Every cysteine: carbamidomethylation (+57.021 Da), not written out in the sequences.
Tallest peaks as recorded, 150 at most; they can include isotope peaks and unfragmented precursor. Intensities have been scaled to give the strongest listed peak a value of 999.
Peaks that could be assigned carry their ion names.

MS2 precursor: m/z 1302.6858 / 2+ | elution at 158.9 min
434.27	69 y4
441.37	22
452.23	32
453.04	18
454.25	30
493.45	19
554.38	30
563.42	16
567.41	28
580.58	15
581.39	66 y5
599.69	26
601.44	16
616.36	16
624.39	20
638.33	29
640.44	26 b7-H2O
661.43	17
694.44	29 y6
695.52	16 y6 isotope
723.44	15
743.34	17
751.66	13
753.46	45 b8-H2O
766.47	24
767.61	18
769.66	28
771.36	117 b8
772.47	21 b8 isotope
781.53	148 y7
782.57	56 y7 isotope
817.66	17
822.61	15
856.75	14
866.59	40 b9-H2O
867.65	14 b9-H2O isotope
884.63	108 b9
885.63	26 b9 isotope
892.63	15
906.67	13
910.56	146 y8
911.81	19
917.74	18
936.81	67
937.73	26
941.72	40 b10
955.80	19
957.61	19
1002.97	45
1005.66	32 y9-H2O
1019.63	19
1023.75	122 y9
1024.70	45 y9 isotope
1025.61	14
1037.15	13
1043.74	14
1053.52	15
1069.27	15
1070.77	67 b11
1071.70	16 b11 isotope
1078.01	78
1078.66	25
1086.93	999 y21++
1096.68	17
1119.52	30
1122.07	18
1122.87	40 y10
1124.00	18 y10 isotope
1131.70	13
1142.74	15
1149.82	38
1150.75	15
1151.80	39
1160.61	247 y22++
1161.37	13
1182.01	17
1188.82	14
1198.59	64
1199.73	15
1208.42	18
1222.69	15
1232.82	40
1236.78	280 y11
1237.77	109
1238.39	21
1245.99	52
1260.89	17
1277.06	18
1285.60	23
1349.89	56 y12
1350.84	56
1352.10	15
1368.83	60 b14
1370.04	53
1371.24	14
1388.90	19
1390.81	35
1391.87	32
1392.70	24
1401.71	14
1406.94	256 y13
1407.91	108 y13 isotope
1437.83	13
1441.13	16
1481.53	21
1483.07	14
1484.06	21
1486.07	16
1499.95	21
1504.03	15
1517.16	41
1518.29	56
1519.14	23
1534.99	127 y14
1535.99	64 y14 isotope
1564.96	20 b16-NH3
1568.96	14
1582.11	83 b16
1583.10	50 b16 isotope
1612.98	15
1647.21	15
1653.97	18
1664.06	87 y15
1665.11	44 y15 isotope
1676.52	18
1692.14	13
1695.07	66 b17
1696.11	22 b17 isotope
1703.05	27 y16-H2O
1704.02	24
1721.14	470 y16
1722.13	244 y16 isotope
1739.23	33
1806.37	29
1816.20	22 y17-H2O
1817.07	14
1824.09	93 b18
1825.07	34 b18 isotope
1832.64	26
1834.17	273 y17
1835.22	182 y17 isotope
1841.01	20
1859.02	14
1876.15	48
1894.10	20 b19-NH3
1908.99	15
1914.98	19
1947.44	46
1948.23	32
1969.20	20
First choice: DGLFPAGIIGEQGINVLESLFTEGK - 0.99
Modified residues: none; Monoisotopic mass: 2603.3483 Da; Mass error: +3.4 ppm; Backbone bonds with an ion: 16 of 24; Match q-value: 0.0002; Protein's organism: Bacillus subtilis; Residues whose order the peaks leave open: D1-L3, P5-I8, T22-K25

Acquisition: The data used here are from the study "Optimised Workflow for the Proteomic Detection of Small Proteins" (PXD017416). Source organism: Bacillus subtilis subsp. subtilis str. 168. The enzyme used for digestion was trypsin. MS2 fragmentation method: CID. Fragment masses are of low resolution, good to about 0.5 m/z.